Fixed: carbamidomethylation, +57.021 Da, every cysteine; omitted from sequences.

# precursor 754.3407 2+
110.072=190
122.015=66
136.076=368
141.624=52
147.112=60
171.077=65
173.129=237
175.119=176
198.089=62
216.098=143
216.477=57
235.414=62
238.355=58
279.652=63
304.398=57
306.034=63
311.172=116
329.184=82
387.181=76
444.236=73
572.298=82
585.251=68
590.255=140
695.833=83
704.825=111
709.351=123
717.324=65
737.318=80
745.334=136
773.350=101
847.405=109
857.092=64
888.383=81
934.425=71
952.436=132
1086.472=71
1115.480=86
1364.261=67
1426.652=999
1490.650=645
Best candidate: QSLYQDHQWM(ox)R
Estimated probability: 98%
Molecular formula: C65H94N20O20S | Calculated mass: 1506.6674 Da | Precursor mass error: -0.4 ppm | Matched intensity: 41% | Cleavages seen: 5 of 10 | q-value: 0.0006 | Residues the ladder does not order: Q1-S2, Y4-Q5, H7-M10
Fragment ions: [(136.076, "immonium Y"), (110.072, "immonium H"), (175.119, "y(1)"), (216.098, "b(2)"), (590.255, "y(8)²⁺"), (745.334, "prec-H2O²⁺"), (952.436, "y(7)-CH4SO"), (709.351, "y(5)-CH4SO"), (311.172, "b(3)-H2O"), (773.350, "y(5)"), (329.184, "b(3)"), (572.298, "y(4)-CH4SO"), (888.383, "y(6)"), (387.181, "y(5)²⁺"), (444.236, "y(3)-CH4SO"), (585.251, "b(9)-NH3²⁺"), (717.324, "b(6)-H2O"), (198.089, "b(2)-H2O")]

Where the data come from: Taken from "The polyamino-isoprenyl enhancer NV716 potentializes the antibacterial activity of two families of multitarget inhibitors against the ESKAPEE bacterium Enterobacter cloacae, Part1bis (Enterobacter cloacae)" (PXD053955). The sample comes from Enterobacter cloacae. Conditions of this sample: strain: ATCC 23355; material: cell lysate; extract: streptavidin enrichment of click-labelled proteins. For digestion, trypsin was used. Instrument used: Q Exactive Plus. Multiply charged fragments may be listed at their singly charged m/z, since the data were charge-deconvoluted.